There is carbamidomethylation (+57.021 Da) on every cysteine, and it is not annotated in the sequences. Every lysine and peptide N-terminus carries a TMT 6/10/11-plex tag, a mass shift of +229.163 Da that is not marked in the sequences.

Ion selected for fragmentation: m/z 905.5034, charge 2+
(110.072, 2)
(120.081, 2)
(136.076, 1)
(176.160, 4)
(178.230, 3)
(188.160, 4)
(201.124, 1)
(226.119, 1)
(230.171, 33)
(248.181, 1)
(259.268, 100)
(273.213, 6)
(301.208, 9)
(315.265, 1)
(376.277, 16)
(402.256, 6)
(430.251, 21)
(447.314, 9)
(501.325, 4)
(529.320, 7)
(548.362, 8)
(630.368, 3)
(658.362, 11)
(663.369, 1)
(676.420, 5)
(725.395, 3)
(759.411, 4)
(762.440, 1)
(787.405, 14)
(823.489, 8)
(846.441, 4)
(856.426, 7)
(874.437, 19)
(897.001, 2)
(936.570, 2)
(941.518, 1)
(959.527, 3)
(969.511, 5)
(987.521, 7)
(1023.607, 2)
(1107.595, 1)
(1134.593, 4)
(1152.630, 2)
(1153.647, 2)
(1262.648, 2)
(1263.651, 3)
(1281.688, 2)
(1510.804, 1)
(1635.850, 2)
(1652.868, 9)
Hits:
1) AEVEESIFQTAK (firm)
Modified residues: only the fixed ones | Molecular formula: C75[13C]8H134N16[15N]2O26 | Monoisotopic mass: 1808.9926 Da | Precursor mass error: -0.2 ppm | Protein match: Asparagine--tRNA ligase (asnS, P39772) | Protein positions: 50-61
Matched peaks:
120.081,Imm-F
201.124,int(SI)
230.171,whole tag
273.213,a1
301.208,b1
376.277,y1
402.256,a2
430.251,b2
447.314,y2
501.325,a3
529.320,b3
548.362,y3
630.368,a4
658.362,b4
676.420,y4
759.411,a5
787.405,b5
823.489,y5
846.441,a6
856.426,b6-H2O
874.437,b6
936.570,y6
959.527,a7
969.511,b7-H2O
987.521,b7
1023.607,y7
1134.593,b8
1262.648,b9
1263.651,b9 13C
1281.688,y9

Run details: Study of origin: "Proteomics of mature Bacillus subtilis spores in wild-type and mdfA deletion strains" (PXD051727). The specimen is from Bacillus subtilis PY79. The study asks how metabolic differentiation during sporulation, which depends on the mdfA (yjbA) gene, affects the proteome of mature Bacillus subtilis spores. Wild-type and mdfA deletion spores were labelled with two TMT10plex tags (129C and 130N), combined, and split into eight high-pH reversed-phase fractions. Sample details: strain: PY79; material: mature spores; extract: high pH reversed-phase peptide fraction; fraction: 3. The proteins were cleaved with trypsin. Spectrometer: Orbitrap Fusion.